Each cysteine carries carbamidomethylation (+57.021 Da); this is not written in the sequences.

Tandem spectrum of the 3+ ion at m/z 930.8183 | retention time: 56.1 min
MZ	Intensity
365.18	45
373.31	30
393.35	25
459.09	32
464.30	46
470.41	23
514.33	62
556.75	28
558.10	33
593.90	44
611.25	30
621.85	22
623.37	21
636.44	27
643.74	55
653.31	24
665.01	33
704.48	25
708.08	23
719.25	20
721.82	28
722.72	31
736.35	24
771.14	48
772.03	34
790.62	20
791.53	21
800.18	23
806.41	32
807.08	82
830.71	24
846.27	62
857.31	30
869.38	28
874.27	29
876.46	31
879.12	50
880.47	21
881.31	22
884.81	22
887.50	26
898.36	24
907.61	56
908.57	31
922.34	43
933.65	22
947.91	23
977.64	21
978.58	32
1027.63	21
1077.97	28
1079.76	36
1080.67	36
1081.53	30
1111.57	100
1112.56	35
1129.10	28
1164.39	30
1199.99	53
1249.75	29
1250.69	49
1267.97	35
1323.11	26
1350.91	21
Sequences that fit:
1. AALHAATEIGAQHGLVAVTAGNYGGNLGR via the M+1 peak	doubtful, 30%
2. AALHAATEIGAQ(deam)HGLVAVTAGNYGGNLGR	doubtful, 30%
3. AALHAATEIGAQHGLVAVTAGN(deam)YGGNLGR	doubtful, 15%
4. other	doubtful, 25%
Assignments for the leading candidate: y7 at 736.35, y9 +GN at 907.61, y10 +A at 978.58, y11 +T at 1079.76, y13 +AV at 1249.75, y22^2+ at 1077.97, y25^3+ +AAT at 800.18, y26^2+ +H at 1267.97, b4 at 393.35, b5 +A at 464.30, b7 +AT at 636.44, b14^2+ at 665.01, b15^2+ +L at 721.82, b16^2+ +V at 771.14, b17^2+ +A at 806.41, b22^2+ at 1027.63, y28-H2O^2+ at 1350.91, y9 M+1 at 908.57

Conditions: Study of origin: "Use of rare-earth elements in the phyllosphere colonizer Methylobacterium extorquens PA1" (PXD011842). Material from Methylorubrum extorquens PA1 was analysed. The sample: strain: PA1; material: bacterial cells; setting: in planta (Arabidopsis thaliana phyllosphere). Enzyme used for proteolysis: trypsin. Setup: Orbitrap Fusion, HCD. Fragment tolerance: 0.5 m/z.